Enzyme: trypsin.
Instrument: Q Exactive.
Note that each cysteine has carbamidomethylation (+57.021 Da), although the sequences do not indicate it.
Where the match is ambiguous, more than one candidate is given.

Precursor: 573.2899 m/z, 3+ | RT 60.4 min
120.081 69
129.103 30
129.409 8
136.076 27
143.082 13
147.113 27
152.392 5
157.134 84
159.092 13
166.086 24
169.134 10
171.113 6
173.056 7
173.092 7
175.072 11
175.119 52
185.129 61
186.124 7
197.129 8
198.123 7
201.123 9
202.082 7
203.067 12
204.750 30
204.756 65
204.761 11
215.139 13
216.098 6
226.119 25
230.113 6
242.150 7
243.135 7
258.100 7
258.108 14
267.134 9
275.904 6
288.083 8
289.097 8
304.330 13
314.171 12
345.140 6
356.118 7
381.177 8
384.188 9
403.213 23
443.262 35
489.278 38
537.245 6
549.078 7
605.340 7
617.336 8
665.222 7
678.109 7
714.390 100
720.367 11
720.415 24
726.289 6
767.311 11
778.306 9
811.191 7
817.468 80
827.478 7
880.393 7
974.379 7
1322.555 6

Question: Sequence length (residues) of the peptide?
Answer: Length: 16 residues.

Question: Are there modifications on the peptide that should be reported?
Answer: No reportable modification.

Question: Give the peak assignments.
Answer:
ion	m/z
y1+ +R	175.119
y5+	489.278
y6+ +Q	617.336
y7+ +P	714.390
y8+ +I	827.478
b2+ +DS	203.067
b6+	665.222
b7+ +I	778.306
a2+	175.072
internal PQSA	384.188

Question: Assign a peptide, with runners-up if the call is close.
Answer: DSSSCQIIIPQSAVGR
Confidence in the match: firm, 99%

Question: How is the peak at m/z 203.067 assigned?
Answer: The identity of the m/z 203.067 peak is b2+: the first 2 residues (DS), charge 1+.

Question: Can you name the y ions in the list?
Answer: y1, y5, y6, y7 and y8.

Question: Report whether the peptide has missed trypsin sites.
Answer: It has none.